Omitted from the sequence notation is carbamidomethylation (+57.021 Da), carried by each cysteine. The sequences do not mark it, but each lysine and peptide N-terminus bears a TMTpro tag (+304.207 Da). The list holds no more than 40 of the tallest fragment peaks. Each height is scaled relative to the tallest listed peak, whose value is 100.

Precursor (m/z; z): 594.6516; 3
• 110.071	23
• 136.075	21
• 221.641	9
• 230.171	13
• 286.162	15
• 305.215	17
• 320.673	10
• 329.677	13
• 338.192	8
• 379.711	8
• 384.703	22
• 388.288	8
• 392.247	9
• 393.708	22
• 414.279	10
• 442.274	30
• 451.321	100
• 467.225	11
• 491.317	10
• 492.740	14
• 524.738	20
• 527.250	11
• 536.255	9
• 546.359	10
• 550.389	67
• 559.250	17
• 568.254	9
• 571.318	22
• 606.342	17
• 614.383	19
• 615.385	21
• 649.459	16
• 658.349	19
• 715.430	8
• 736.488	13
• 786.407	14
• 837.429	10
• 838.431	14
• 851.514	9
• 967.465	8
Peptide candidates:
* SVDSSGETTYK | 99%
Formula: C64[13C]14H126N14[15N]4O28 | Calculated monoisotopic mass: 1780.9340 Da | Matched intensity: 30% | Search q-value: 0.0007 | Protein's organism: Homo sapiens | Residues the ladder does not order: S4-G6, E7-T8
Peak assignments: 136.075 immonium Y, 305.215 tag ion, 392.247 b1, 451.321 y1, 491.317 b2, 606.342 b3, 614.383 y2, 715.430 y3, 837.429 b6

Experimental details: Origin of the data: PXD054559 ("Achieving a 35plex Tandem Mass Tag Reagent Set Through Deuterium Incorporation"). The biological material was derived from Homo sapiens. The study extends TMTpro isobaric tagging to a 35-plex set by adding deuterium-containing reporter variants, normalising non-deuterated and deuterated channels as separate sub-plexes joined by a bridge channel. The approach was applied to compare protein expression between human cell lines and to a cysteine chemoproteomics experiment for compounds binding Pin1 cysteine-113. Conditions of this sample: material: cells. Protein cleavage by trypsin. Precursors were fragmented using HCD.